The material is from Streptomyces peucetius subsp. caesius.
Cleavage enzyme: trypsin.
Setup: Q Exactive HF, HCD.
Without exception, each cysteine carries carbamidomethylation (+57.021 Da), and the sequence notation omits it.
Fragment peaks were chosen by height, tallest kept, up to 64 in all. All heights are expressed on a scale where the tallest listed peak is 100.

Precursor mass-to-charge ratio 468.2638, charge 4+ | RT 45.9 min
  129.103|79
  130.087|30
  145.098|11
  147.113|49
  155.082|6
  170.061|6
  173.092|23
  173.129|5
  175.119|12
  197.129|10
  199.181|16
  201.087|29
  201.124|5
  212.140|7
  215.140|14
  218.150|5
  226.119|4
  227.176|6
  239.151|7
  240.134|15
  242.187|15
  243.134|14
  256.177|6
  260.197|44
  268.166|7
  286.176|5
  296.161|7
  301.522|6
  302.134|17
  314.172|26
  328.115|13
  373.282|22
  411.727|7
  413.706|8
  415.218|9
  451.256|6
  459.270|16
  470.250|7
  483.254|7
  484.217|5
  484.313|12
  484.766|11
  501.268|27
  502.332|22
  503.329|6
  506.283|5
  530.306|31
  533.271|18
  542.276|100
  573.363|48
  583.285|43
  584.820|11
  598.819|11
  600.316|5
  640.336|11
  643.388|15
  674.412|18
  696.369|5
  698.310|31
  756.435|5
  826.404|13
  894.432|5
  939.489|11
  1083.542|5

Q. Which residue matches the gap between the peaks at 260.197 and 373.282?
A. A residue mass of 113.084, that of leucine or isoleucine (L/I), matches the observed gap of 113.085.

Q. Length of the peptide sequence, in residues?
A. 17 residues in total.

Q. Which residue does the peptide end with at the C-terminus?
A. That is lysine (K).

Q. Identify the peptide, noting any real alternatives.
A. GSLKDVRPDDLTAEIIK
ID confidence: 0.99

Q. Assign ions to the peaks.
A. 129.103 y1-H2O | 130.087 y1-NH3 | 145.098 int(TA-CO) | 147.113 y1 | 155.082 int(TA-H2O) | 173.092 int(TA) | 173.129 int(SL-CO) | 197.129 int(LT-H2O) | 199.181 int(II-CO) | 201.087 int(AE) | 201.124 int(SL) | 215.140 int(LT) | 227.176 int(II) | 240.134 b3-H2O | 242.187 y2-H2O | 243.134 int(EI) | 256.177 int(VR) | 260.197 y2 | 268.166 int(LTA-H2O) | 286.176 int(LTA) | 296.161 int(AEI-H2O) | 302.134 int(TAE) | 314.172 int(AEI) | 328.115 int(PDD) | 373.282 y3 | 415.218 int(LTAE) | 483.254 b5-H2O | 484.217 int(RPDD) | 484.313 y4-H2O | 484.766 b9++ | 501.268 b5 | 533.271 b10-H2O++ | 542.276 b10++ | 573.363 y5 | 598.819 b11++ | 640.336 b12-H2O++ | 674.412 y6 | 756.435 b7 | 1083.542 b10